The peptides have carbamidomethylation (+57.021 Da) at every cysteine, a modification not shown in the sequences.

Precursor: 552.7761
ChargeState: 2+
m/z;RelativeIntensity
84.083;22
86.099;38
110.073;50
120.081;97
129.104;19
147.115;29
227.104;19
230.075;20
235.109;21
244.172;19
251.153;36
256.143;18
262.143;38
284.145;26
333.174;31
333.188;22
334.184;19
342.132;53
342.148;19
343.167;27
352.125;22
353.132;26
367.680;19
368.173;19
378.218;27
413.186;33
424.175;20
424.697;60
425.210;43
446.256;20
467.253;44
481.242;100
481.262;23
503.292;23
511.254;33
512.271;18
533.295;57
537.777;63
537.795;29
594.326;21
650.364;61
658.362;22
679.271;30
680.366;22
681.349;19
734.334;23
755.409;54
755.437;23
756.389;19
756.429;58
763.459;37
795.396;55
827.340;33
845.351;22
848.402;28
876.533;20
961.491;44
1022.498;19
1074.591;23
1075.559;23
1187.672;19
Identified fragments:
y1 +K	147.115
y2 +D	262.143
y6^2	367.680
y7 +N	848.402
b6	756.389
y1-18	129.104
immonium K-17	84.083
immonium H	110.073
immonium F	120.081
Best match: KQNTHFSDK
Match probability: 0.75
Also possible: none close
Precursor neutral mass: 1103.538 Da

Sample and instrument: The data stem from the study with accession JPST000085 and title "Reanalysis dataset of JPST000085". Sample: Homo sapiens. The sample: strain: 585A1 induced pluripotent stem cell line; material: cells. The peptides result from digestion with trypsin. Run on TripleTOF 5600.